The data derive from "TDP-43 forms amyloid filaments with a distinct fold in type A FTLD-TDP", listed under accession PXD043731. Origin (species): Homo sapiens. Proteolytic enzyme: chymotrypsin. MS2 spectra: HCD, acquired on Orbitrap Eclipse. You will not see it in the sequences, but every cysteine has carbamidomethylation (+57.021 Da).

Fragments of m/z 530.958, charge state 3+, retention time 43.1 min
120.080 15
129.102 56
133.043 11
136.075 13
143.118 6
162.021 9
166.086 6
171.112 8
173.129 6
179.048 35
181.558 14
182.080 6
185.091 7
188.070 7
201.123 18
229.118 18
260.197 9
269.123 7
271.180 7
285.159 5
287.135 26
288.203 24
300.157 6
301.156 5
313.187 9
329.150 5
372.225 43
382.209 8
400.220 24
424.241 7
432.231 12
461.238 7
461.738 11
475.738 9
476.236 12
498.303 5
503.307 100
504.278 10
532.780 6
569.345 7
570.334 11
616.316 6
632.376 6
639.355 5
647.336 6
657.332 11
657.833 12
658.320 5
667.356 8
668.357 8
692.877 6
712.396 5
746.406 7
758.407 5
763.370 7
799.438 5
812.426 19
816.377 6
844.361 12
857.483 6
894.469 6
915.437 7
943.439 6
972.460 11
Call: VREIAQDFKTDLR [probable, 90%]
Calculated monoisotopic mass: 1589.8526 Da | Matched intensity: 15% | Bonds covered: 9 of 12 | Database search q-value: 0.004 | Measured neutral mass: 1589.852 Da | Peptide ends: one end was not made by the enzyme | Order taken from the database: E3-I4, T10-D11, L12-R13
Matched peaks:
120.080 15 b2-NH3 2+
129.102 56 none
133.043 11 none
136.075 13 none
143.118 6 none
162.021 9 none
166.086 6 none
171.112 8 none
173.129 6 none
179.048 35 none
181.558 14 none
182.080 6 none
185.091 7 none
188.070 7 none
201.123 18 none
229.118 18 none
260.197 9 none
269.123 7 none
271.180 7 y2-NH3
285.159 5 none
287.135 26 none
288.203 24 y2
300.157 6 none
301.156 5 none
313.187 9 none
329.150 5 none
372.225 43 none
382.209 8 none
400.220 24 none
424.241 7 none
432.231 12 none
461.238 7 none
461.738 11 none
475.738 9 none
476.236 12 none
498.303 5 b4
503.307 100 none
504.278 10 y4
532.780 6 none
569.345 7 b5
570.334 11 none
616.316 6 none
632.376 6 y5
639.355 5 none
647.336 6 none
657.332 11 none
657.833 12 none
658.320 5 none
667.356 8 none
668.357 8 y11 2+
692.877 6 none
712.396 5 none
746.406 7 y12 2+
758.407 5 none
763.370 7 none
799.438 5 none
812.426 19 b7
816.377 6 none
844.361 12 none
857.483 6 none
894.469 6 y7
915.437 7 none
943.439 6 none
972.460 11 none